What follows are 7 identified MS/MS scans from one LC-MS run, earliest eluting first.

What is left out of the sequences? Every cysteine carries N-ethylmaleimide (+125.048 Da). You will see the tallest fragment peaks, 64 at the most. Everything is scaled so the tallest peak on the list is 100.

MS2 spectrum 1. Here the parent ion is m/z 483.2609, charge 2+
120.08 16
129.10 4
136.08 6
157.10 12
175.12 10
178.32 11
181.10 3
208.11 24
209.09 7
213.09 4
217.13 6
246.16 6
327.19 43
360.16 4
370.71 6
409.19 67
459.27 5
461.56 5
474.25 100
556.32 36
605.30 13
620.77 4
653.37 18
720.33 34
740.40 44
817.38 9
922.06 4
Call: QPSPPNVAR (almost certain, 99%)
Molecular formula: C41H68N14O13
Ions assigned: 474.25 is parent-H2O 2+; 740.40 is y7; 327.19 is y6 2+; 556.32 is y5; 208.11 is b2-H2O; 653.37 is y6; 175.12 is y1; 209.09 is b2-NH3; 370.71 is y7 2+; 246.16 is y2; 459.27 is y4

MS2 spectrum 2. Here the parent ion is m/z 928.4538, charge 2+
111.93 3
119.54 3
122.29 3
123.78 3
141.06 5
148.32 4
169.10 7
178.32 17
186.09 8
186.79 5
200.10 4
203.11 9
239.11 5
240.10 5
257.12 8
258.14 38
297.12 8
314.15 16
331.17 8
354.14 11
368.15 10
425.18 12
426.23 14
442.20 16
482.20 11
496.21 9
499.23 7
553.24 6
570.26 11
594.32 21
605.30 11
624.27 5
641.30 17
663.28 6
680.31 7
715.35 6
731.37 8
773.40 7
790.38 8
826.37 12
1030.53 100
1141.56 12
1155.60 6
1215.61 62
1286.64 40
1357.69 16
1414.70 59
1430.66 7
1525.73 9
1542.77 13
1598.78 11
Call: GGAQQGAAGQPTTHPAPAPAA (almost certain, 99%)
Molecular formula: C78H122N26O27
Ions assigned: 1030.53 is y11; 1215.61 is y13; 1414.70 is y16; 1286.64 is y14; 258.14 is y3; 594.32 is y7; 641.30 is b8; 314.15 is b4; 1357.69 is y15; 442.20 is b5; 426.23 is y5; 1542.77 is y17; 1141.56 is y12-NH3; 425.18 is b5-NH3; 826.37 is b10; 1598.78 is b18; 570.26 is b7; 605.30 is int PTTHPA; 482.20 is b6-NH3; 1525.73 is y17-NH3; 731.37 is y8; 257.12 is int QQ; 186.09 is b3; 297.12 is b4-NH3; 499.23 is b6; 169.10 is int PA; 1430.66 is b16; 680.31 is b15 2+; 553.24 is b7-NH3; 624.27 is b8-NH3; 200.10 is int AQ

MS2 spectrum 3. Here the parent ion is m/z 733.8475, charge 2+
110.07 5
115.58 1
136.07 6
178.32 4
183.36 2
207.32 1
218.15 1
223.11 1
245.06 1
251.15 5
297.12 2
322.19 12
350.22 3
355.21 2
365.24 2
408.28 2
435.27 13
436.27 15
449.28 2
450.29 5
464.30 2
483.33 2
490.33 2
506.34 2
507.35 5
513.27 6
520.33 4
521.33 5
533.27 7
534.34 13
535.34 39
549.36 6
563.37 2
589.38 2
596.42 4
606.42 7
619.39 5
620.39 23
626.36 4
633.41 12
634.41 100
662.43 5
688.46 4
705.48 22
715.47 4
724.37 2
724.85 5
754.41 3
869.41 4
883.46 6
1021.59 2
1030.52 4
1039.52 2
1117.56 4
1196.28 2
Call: EGYSFEQISAHAK (highly likely, 90%)
Molecular formula: C65H95N17O22
Ions assigned: 883.46 is y8; 136.07 is Imm-Y; 513.27 is y5; 724.85 is parent-H2O 2+; 110.07 is Imm-H; 1117.56 is y10; 1030.52 is y9; 626.36 is y6; 754.41 is y7; 355.21 is y3; 218.15 is y2

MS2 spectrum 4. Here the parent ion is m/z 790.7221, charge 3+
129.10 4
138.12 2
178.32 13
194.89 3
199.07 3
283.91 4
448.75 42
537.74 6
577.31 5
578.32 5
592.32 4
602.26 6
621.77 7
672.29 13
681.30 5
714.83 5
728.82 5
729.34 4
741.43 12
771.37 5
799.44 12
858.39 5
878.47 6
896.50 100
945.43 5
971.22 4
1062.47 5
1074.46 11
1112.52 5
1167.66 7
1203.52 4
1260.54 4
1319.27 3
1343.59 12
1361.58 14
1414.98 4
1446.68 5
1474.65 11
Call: EDRTPTASSEEGTIPPIFHGTK (highly likely, 90%)
Molecular formula: C102H160N28O37
Ions assigned: 896.50 is y8; 448.75 is y8 2+; 1361.58 is b13; 672.29 is b13-H2O 2+; 1343.59 is b13-H2O; 799.44 is y7; 1474.65 is b14; 1074.46 is b10; 1167.66 is y11; 621.77 is b12-H2O 2+; 602.26 is b11 2+; 537.74 is b10 2+; 1112.52 is b21 2+; 858.39 is b8; 728.82 is b14-H2O 2+; 945.43 is b9; 681.30 is b13 2+; 771.37 is b7; 1260.54 is b12; 729.34 is b14-NH3 2+; 129.10 is y1-H2O; 1203.52 is b11; 592.32 is int PPIFH

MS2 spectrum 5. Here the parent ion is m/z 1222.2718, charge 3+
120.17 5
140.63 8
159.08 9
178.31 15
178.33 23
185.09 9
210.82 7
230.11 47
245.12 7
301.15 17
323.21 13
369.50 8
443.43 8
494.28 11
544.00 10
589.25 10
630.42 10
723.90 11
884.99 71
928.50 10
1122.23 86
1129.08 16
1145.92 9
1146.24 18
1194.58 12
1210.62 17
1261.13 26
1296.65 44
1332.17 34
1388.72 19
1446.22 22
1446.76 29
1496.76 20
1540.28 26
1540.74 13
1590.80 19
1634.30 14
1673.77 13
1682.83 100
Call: SAAAPSTSTDLAATYGDASASPPKPPEPALTPAQQAAR (highly likely, 90%)
Molecular formula: C157H250N44O57
Ions assigned: 1682.83 is y34 2+; 884.99 is y17 2+; 230.11 is b3; 1296.65 is y26 2+; 1332.17 is y27 2+; 1446.76 is y14; 1540.28 is y31 2+; 1261.13 is y25 2+; 1446.22 is y29 2+; 1496.76 is y30 2+; 1388.72 is y28 2+; 1590.80 is y32 2+; 301.15 is b4; 1210.62 is y24 2+; 1129.08 is y23 2+; 1634.30 is y33 2+; 323.21 is int PPK; 723.90 is y14 2+; 928.50 is y18 2+; 159.08 is b2; 185.09 is int PS

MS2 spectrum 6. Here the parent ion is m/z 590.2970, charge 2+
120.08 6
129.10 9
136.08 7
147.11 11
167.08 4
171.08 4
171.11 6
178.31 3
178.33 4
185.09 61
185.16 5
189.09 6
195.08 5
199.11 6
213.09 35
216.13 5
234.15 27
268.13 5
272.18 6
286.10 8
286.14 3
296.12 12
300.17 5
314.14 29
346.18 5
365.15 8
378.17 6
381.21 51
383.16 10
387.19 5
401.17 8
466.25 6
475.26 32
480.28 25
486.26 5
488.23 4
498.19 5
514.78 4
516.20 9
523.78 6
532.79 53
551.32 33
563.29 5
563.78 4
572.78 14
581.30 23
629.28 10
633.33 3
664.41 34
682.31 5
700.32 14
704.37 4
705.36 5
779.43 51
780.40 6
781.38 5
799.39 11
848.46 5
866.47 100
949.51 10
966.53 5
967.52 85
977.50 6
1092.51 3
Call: DPTSDLAVFSK (almost certain, 99%)
Molecular formula: C52H82N12O19
Ions assigned: 866.47 is y8; 967.52 is y9; 185.09 is a2; 532.79 is y10 2+; 381.21 is y3; 779.43 is y7; 213.09 is b2; 664.41 is y6; 551.32 is y5; 475.26 is y9-H2O 2+; 314.14 is b3; 234.15 is y2; 480.28 is y4; 581.30 is parent-H2O 2+; 700.32 is b7; 296.12 is b3-H2O; 799.39 is b8; 147.11 is y1; 383.16 is b4-H2O; 949.51 is y9-H2O; 629.28 is b6; 516.20 is b5; 129.10 is y1-H2O; 401.17 is b4; 199.11 is int PT; 189.09 is int TS; 120.08 is Imm-F; 171.11 is int AV; 523.78 is y10-H2O 2+; 848.46 is y8-H2O; 387.19 is int SDLA; 216.13 is y2-H2O; 682.31 is b7-H2O; 781.38 is b8-H2O; 195.08 is b2-H2O; 498.19 is b5-H2O; 171.08 is int TS-H2O; 286.14 is a3

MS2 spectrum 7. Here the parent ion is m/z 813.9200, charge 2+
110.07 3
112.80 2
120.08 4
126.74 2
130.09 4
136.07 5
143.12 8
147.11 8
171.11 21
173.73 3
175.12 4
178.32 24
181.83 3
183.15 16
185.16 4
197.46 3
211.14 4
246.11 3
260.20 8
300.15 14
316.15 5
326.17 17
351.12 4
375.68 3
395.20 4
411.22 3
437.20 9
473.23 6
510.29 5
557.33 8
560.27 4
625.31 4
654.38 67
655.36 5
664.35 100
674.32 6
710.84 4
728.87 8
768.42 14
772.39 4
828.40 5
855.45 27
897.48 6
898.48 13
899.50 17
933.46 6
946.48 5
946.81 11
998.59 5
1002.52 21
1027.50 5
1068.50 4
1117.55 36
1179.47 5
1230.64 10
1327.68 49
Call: VAEPIDFSNPPAELK (almost certain, 99%)
Molecular formula: C74H115N17O24
Ions assigned: 664.35 is y12 2+; 654.38 is y6; 1327.68 is y12; 1117.55 is y10; 855.45 is y8; 1002.52 is y9; 171.11 is b2; 326.17 is int PID; 183.15 is int PI-CO; 300.15 is b3; 768.42 is y7; 1230.64 is y11; 260.20 is y2; 728.87 is y13 2+; 147.11 is y1; 143.12 is a2; 557.33 is y5; 674.32 is int PIDFSN; 473.23 is int PIDF; 510.29 is b5; 211.14 is int PI; 625.31 is b6; 772.39 is b7; 120.08 is Imm-F; 130.09 is y1-NH3; 411.22 is int AEPI

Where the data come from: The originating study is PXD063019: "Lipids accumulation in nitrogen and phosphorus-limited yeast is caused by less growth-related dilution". Species in the dataset: Yarrowia lipolytica and Rhodotorula toruloides. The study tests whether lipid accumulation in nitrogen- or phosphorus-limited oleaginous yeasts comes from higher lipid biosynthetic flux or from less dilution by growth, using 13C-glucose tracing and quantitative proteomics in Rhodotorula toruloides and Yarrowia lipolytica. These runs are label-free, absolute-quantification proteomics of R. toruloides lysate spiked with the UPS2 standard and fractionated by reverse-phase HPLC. Recorded for this sample: strain: IFO0880; material: cells; method: label-free data-dependent acquisition, Orbitrap Fusion Lumos. Digestion was done with trypsin. The peptide ions were fragmented by HCD.